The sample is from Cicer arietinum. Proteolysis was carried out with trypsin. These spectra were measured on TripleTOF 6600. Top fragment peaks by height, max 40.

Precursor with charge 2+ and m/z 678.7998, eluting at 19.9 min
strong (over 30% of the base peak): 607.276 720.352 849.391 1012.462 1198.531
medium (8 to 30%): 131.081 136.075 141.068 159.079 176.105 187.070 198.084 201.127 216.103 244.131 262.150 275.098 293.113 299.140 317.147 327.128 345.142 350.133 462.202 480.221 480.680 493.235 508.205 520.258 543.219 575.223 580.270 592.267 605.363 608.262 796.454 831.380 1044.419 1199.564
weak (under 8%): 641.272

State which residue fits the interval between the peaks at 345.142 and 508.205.
The two peaks differ by 163.063; this matches tyrosine (Y), residue mass 163.063.

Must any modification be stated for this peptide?
No, none to report.

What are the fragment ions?
m/z 720.35: y6
m/z 849.39: y7
m/z 607.28: y5
m/z 1012.46: y8
m/z 1198.53: y10
m/z 262.15: y2
m/z 187.07: int GE
m/z 198.08: b3-H2O
m/z 317.15: a4
m/z 831.38: y7-H2O
m/z 293.11: int EY
m/z 327.13: b4-H2O
m/z 345.14: b4
m/z 131.08: a2
m/z 159.08: b2
m/z 136.08: Y immonium
m/z 141.07: b2-H2O
m/z 350.13: int GEY
m/z 493.24: int YEIS
m/z 508.21: b5
m/z 641.27: y11-H2O^2

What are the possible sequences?
GTGEYEISEESR [0.99]